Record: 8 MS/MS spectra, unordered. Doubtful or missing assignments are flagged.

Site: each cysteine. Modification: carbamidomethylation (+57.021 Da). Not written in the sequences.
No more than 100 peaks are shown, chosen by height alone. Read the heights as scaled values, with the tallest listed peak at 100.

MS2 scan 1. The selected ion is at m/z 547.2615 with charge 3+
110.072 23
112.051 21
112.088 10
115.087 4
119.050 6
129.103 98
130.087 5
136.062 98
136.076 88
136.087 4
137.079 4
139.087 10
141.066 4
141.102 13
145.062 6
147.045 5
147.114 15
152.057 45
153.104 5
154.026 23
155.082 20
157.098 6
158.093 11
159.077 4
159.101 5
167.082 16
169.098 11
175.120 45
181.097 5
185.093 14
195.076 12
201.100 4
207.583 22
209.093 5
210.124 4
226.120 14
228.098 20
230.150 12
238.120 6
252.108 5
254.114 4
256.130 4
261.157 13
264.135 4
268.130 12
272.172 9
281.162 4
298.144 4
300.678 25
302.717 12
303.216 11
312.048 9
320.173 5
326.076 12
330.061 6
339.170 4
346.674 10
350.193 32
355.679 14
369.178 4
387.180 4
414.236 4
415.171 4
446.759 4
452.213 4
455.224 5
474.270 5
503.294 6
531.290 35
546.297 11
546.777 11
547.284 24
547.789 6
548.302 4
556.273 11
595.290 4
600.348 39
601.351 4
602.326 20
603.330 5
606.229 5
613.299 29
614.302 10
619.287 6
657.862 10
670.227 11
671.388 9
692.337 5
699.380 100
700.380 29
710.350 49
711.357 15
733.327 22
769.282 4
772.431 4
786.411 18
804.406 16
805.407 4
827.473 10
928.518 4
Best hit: SGT[+79.9663]PSTTTKPAGPTTR
Estimated confidence: fairly confident
Runners-up: S[+79.9663]GTPSTTTKPAGPTTR, doubtful
Chemical formula: C64H111N20O28P
Bonds covered: 9 of 15
Source protein: Dynactin, 150 kDa isoform (ro-3, Q01397)
Location: 164-179
Stretches of unproven order: S1-G2, P4-T7, P13-T15
Peaks accounted for for the leading candidate: y1 175.120, y4 474.270, y5 531.290, y6 602.326, y7 699.380, y7(2+) 350.193, y8 827.473, y8(2+) 414.236, y9 928.518, y13(2+) 657.862, b2 145.062, b3 326.076, b15(2+) 733.327, y1-NH3 158.093, b3-H3PO4 228.098, int(PAG) 226.120, int(GPT-H2O) 238.120, int(GPT) 256.130, immonium R-NH3 112.088, y6 iso1 603.330, y7 iso1 700.380

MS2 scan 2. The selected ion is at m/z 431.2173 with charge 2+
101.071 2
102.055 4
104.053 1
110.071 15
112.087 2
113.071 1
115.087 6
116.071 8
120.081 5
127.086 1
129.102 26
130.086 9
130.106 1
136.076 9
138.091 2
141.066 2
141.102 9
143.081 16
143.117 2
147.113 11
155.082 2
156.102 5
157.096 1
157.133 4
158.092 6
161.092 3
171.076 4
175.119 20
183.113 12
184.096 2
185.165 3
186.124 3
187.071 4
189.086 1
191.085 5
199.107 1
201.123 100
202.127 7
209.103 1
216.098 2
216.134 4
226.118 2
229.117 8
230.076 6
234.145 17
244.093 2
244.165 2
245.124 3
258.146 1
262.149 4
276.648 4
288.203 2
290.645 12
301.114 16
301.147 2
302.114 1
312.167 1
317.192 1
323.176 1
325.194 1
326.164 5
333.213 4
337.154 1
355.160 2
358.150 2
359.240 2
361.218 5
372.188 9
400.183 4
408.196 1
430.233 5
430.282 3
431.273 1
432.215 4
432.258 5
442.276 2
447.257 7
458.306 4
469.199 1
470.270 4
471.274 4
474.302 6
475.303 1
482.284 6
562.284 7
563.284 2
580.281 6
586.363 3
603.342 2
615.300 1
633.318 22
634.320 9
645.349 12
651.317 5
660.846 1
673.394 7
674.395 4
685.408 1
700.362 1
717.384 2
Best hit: DLADNVSK
Estimated confidence: confident
Runners-up: none
Chemical formula: C35H60N10O15
Bonds covered: 6 of 7
Source protein: Nucleolar protein 56 (NCU06943, Q7S0H3)
Location: 276-283
Stretches of unproven order: D1-L2
Peaks accounted for: y1 147.113, y2 234.145, y3 333.213, y4 447.257, y5 562.284, y6 633.318, b2 229.117, y1-H2O 129.102, y1-NH3 130.086, y2-H2O 216.134, a2 201.123, int(ADN) 301.114, int(ADNV) 400.183, y1-H2O iso1 130.106, a2 iso1 202.127, int(ADN) iso1 302.114, y5 iso1 563.284, y6 iso1 634.320

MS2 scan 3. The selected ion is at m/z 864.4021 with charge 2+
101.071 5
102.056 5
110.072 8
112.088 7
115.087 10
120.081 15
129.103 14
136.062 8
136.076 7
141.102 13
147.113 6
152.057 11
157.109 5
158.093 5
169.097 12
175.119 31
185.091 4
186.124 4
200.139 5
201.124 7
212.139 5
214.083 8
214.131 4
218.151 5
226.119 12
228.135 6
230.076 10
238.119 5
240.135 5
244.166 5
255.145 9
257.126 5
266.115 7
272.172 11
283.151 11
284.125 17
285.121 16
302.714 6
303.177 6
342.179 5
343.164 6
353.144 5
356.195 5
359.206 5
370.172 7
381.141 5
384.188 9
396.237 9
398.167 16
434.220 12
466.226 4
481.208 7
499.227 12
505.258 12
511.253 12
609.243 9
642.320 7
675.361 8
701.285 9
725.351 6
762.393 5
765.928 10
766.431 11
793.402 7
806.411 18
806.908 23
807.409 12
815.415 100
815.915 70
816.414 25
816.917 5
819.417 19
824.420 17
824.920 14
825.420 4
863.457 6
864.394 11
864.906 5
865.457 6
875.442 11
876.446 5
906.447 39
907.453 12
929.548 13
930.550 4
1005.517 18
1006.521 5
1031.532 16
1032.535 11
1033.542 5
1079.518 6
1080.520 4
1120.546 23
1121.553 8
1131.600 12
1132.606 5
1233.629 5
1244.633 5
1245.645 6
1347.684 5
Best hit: RGS[+79.9663]TDSDAATTIISPR
Estimated confidence: fairly confident
Runners-up: none
Chemical formula: C66H115N22O30P
Bonds covered: 7 of 15
Source protein: Autophagy-related protein 14 (NCU02846, Q7SDQ6)
Location: 638-653
Stretches of unproven order: R1-G2, T4-D5, S6-D7, A8-I13
Peaks accounted for: y1 175.119, y2 272.172, y3 359.206, y9 929.548, y11 1131.600, y13 1347.684, b2 214.131, y1-H2O 157.109, y1-NH3 158.093, y2-NH3 255.145, y3-NH3 342.179, b3-H3PO4 283.151, b5-H3PO4 499.227, b7-H3PO4 701.285, precursor-H3PO4(2+) 815.415, immonium R-NH3 112.088, precursor-H3PO4(2+) iso1 815.915, precursor-H3PO4(2+) iso2 816.414, precursor-H3PO4(2+) iso3 816.917, y9 iso1 930.550, y11 iso1 1132.606

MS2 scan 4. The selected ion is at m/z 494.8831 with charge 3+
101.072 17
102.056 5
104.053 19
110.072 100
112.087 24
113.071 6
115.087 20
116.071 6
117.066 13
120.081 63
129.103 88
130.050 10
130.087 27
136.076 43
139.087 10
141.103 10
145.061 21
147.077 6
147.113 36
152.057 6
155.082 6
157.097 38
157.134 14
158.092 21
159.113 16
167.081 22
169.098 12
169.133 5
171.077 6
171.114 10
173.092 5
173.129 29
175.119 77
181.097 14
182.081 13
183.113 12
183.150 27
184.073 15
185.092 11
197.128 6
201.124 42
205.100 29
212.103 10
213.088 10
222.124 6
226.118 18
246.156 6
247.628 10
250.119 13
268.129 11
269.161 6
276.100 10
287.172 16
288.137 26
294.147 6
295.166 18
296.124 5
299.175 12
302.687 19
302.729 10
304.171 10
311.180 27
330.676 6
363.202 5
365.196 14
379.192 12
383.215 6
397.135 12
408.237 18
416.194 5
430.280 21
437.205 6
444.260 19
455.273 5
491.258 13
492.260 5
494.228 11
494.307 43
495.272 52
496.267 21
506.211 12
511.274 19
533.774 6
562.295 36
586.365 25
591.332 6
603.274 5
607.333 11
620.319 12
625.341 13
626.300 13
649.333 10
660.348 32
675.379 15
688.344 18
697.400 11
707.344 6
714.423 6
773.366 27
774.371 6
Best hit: SGSST[+79.9663]PIFDQHAR
Estimated confidence: fairly confident
Runners-up: SGSS[+79.9663]TPIFDQHAR, doubtful
Chemical formula: C59H92N19O24P
Bonds covered: 7 of 12
Source protein: NACHT domain-containing protein (NCU08565, Q7SB29)
Location: 198-210
Stretches of unproven order: S1-G2, S3-I7
Peaks accounted for for the leading candidate: y1 175.119, y2 246.156, y3 383.215, y4 511.274, y5 626.300, y6 773.366, b2 145.061, y1-NH3 158.092, y4-NH3(2+) 247.628, y9-H3PO4(2+) 533.774, a2 117.066, immonium Q 101.072, immonium H 110.072, immonium R-NH3 112.087, immonium F 120.081, y6 iso1 774.371

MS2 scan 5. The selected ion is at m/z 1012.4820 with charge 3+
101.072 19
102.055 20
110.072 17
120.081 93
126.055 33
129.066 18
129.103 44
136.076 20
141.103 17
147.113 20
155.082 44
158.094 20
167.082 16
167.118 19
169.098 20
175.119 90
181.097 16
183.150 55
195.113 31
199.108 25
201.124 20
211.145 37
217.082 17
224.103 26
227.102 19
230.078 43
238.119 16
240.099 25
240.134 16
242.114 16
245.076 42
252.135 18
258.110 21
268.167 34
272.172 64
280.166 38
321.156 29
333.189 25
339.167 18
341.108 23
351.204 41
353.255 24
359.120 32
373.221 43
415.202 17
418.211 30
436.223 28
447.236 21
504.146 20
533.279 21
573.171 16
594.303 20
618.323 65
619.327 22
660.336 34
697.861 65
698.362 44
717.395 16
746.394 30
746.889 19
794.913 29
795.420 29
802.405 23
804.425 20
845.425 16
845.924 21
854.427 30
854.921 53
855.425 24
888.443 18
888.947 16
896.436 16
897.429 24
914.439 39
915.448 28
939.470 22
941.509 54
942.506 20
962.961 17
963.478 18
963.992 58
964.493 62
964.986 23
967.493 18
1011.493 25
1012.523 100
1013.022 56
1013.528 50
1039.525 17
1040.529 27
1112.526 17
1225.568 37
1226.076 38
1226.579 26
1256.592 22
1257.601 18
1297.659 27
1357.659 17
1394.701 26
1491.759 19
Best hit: QGT[+79.9663]PGSVTGFPPPSGPPPPGMAPLAPTEGTR
Estimated confidence: leaning
Runners-up: QGTPGS[+79.9663]VTGFPPPSGPPPPGMAPLAPTEGTR, doubtful; QGTPGSVT[+79.9663]GFPPPSGPPPPGMAPLAPTEGTR, doubtful
Source protein: Rho guanyl nucleotide exchange factor (cdc24, Q7S4Y3)
Location: 841-871
Peaks accounted for for the leading candidate: y1 175.119, y3 333.189, y6 660.336, y9 941.509, y13 1297.659, y14 1394.701, y14(2+) 697.861, y15 1491.759, y15(2+) 746.394, y16(2+) 794.913, y20(2+) 963.992, b5-NH3 504.146, b10-H3PO4 914.439, a1 101.072, a2 158.094, int(PGS-H2O) 224.103, int(PGS) 242.114, int(GPP) 252.135, int(PPSG) 339.167, int(PPPSG) 436.223, immonium E 102.055, immonium F 120.081, y14(2+) iso1 698.362, y15(2+) iso1 746.889, y16(2+) iso1 795.420, b10-H3PO4 iso1 915.448, y9 iso1 942.506, y20(2+) iso1 964.493, y20(2+) iso2 964.986

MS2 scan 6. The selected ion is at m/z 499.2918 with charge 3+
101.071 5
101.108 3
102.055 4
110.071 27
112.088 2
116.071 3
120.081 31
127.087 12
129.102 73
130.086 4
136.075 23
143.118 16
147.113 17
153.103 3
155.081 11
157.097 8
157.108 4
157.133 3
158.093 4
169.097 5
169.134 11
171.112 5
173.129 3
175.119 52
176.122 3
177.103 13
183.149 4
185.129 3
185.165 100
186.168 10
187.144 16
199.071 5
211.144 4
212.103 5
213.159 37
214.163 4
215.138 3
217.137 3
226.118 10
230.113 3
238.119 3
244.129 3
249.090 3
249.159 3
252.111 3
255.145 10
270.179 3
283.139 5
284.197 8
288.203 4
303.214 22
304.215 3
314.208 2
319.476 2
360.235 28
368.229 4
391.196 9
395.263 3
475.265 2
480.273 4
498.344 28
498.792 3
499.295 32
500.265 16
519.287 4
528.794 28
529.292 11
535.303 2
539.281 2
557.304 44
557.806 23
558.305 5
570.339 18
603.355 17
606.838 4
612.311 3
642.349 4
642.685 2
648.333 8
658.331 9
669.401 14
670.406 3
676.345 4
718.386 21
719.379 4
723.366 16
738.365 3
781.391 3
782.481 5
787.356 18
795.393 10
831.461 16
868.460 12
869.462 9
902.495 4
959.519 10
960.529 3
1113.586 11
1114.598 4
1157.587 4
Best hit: VLAVGPGALDKDGKR
Estimated confidence: confident
Runners-up: none
Chemical formula: C65H114N20O20
Bonds covered: 13 of 14
Source protein: Chaperonin (NCU04334, Q7RX42)
Location: 48-62
Stretches of unproven order: V1-L2
Peaks accounted for: y1 175.119, y2 303.214, y3 360.235, y4 475.265, y5 603.355, y6 718.386, y7 831.461, y8 902.495, y9 959.519, y9(2+) 480.273, y10(2+) 528.794, y11 1113.586, y11(2+) 557.304, y12(2+) 606.838, y13(2+) 642.349, b2 213.159, b3 284.197, y1-H2O 157.108, y1-NH3 158.093, a2 185.165, int(GP-CO) 127.087, int(VG-CO) 129.102, int(AV-CO) 143.118, int(GP) 155.081, int(VG) 157.097, int(LA-CO) 157.133, int(AV) 171.112, int(LA) 185.129, int(GPG) 212.103, int(PGA) 226.118, int(DK) 244.129, int(GPGA) 283.139, immonium K 101.108, immonium R-NH3 112.088, y1 iso1 176.122, a2 iso1 186.168, b2 iso1 214.163, y2 iso1 304.215, y10(2+) iso1 529.292, y11(2+) iso1 557.806, y11(2+) iso2 558.305, y9 iso1 960.529, y11 iso1 1114.598

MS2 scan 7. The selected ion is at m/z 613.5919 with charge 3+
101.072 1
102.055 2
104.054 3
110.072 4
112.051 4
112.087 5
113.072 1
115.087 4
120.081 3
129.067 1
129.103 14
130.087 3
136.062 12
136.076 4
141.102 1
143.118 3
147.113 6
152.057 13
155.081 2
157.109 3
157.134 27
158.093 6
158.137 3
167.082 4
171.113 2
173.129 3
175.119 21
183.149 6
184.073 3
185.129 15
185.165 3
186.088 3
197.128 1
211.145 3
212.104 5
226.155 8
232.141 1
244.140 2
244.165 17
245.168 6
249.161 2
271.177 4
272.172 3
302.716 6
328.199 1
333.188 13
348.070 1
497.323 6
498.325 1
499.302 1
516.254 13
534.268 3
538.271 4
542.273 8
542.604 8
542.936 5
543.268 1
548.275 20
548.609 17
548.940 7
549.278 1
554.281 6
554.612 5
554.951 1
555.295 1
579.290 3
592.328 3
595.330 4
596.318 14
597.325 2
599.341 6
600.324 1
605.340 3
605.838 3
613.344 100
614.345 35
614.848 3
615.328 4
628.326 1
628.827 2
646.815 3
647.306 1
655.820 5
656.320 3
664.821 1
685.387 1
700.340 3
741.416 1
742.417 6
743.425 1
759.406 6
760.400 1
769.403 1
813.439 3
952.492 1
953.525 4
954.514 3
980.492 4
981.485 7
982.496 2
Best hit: RSS[+79.9663]S[+79.9663]CSVRPTLDTGR
Estimated confidence: tentative
Runners-up: RS[+79.9663]S[+79.9663]SCSVRPTLDTGR, doubtful; RSS[+79.9663]SCS[+79.9663]VRPTLDTGR, doubtful; RS[+79.9663]SS[+79.9663]CSVRPTLDTGR, doubtful
Source protein: Protein SDS23 (NCU02358, Q7S4W8)
Location: 517-531
Peaks accounted for for the leading candidate: y1 175.119, y2 232.141, y3 333.188, y7 759.406, b2 244.140, y1-H2O 157.109, y1-NH3 158.093, immonium R-NH3 112.087

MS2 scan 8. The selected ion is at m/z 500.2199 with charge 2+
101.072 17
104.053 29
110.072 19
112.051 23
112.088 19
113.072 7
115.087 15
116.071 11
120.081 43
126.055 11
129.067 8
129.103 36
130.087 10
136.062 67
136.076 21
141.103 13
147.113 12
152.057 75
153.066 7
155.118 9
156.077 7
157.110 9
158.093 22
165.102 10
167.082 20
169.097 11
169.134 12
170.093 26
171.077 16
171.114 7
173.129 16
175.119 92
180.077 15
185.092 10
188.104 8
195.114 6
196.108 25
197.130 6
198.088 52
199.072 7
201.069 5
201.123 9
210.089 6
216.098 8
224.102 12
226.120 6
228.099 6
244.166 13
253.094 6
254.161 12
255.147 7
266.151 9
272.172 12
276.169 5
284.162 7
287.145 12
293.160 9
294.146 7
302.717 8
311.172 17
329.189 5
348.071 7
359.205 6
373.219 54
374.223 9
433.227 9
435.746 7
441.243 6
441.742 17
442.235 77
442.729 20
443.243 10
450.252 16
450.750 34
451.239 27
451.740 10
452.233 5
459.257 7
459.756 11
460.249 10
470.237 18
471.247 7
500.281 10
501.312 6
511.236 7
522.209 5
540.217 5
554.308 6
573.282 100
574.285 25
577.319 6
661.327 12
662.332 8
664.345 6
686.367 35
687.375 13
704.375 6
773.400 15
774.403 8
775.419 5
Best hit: QSIMS[+79.9663]PTR
Estimated confidence: confident
Runners-up: none
Chemical formula: C37H67N12O16PS
Bonds covered: 5 of 7
Source protein: Erythromycin esterase (NCU00222, U9W362)
Location: 318-325
Stretches of unproven order: Q1-S2, I3-M4
Peaks accounted for: y1 175.119, y2 276.169, y3 373.219, y4 540.217, b2 216.098, y1-H2O 157.110, y1-NH3 158.093, y4-H2O 522.209, y5-H3PO4 573.282, y5-H3PO4(2+) 287.145, y6-H3PO4 686.367, y7-H3PO4 773.400, b2-H2O 198.088, b2-NH3 199.072, b3-H2O 311.172, a1 101.072, a2 188.104, immonium M 104.053, immonium R-NH3 112.088, y3 iso1 374.223, y5-H3PO4 iso1 574.285, y6-H3PO4 iso1 687.375, y7-H3PO4 iso1 774.403

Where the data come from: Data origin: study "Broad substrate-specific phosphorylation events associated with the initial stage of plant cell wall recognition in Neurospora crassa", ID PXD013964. This one is from Neurospora crassa. Cleavage enzyme: trypsin. The peptides were measured on Q Exactive.